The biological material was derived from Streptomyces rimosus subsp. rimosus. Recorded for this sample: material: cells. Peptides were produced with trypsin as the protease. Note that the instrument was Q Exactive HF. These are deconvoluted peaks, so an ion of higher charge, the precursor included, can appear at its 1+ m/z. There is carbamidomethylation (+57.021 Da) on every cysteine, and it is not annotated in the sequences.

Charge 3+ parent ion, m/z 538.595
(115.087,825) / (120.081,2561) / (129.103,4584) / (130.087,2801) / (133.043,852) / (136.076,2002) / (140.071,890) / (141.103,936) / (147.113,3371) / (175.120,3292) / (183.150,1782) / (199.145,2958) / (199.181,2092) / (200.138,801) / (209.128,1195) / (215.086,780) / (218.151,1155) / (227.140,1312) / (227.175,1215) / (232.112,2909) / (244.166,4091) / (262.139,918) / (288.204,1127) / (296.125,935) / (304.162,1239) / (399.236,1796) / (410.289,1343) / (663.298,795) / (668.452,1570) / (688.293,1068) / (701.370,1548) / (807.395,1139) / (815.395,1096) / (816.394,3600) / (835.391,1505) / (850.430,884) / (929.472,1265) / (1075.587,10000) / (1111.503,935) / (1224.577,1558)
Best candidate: [+26.0157]-VTYHGNHFEVDAAK (highly likely, 85%)
Mods: an acetaldehyde adduct on the N-terminus; Theoretical neutral mass: 1612.7634 Da; Intensity explained: 36%; Cleavages seen: 7 of 13; Protein match: F420-dependent glucose-6-phosphate dehydrogenase (fgd2, A0ABY3YS27); Neutral mass: 1612.763 Da
Peak annotations: y1-H2O 129.103 | y1 147.113 | a2 199.145 | y1-NH3 130.087 | imm(F) 120.081 | imm(Y) 136.076 | y11 1224.577 | b7 835.391 | b2 227.140 | b2-H2O 209.128 | y2 218.151 | prec++ 807.395 | b9 1111.503 | b11++ 663.298